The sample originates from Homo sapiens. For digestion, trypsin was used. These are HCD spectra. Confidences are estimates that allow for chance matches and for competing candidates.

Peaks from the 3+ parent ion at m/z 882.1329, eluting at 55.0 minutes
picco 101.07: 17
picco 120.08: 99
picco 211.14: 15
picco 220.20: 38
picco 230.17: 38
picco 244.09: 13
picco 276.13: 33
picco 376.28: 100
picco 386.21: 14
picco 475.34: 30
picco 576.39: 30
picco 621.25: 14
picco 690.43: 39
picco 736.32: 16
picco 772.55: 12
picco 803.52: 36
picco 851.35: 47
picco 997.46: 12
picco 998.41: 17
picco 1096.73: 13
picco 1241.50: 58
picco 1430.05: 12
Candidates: {"[TMT6plex]-MEMDDFNEVFQILLNTVK[TMT6plex]": "99%"}
Modifications: a TMT 6/10/11-plex tag on the N-terminus and a TMT 6/10/11-plex tag on K18
Elemental formula: C113[13C]8H192N24[15N]2O35S2
Precursor error: +2.8 ppm
Protein match: Protein diaphanous homolog 1 (DIAPH1, O60610)
Protein positions: 385-402
Taxon: Homo sapiens
Order not shown by the fragments: M1-D4, N7-E8, V9-L13
Fragment assignments: 376.28 (y1), 475.34 (y2), 576.39 (y3), 690.43 (y4), 803.52 (y5), 736.32 (b4), 851.35 (b5), 998.41 (b6), 1241.50 (b8), 244.09 (int NE), 276.13 (int FQ), 101.07 (immonium Q), 120.08 (immonium F), 230.17 (intact tag)